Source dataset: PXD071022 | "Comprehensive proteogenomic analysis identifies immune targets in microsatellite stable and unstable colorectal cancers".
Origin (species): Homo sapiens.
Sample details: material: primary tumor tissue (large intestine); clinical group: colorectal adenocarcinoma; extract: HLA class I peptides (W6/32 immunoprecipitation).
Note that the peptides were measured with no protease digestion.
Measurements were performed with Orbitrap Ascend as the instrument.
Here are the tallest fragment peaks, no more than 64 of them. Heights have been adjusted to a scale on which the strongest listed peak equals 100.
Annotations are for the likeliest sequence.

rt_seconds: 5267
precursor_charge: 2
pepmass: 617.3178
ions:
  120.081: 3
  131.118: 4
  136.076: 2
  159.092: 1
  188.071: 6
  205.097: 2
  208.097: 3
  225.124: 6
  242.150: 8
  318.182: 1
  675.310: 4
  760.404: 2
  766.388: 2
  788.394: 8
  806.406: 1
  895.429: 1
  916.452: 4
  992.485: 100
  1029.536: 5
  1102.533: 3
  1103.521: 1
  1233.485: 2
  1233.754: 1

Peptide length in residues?
Peptide length = 9 residues.

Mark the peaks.
y(1) (205.097), y(2) (318.182), y(5) (766.388), y(6) (895.429), y(7) (992.485), b(2) (242.150), b(7) (916.452), b(8) (1029.536), y(8)-H2O (1102.533), y(8)-NH3 (1103.521), b(2)-NH3 (225.124), internal PERYE (675.310), internal PERYEL (788.394), imm Y (136.076), imm W (159.092)

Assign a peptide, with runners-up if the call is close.
1) LQPERYELW - 0.99

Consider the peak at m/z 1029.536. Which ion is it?
Peak at m/z 1029.536, assigned b(8): the first 8 residues (LQPERYEL), charge 1+.

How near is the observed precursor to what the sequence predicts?
Using the theoretical m/z of 617.3168, one obtains an error of +1.7 ppm.

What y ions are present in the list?
y1, y2, y5, y6 and y7.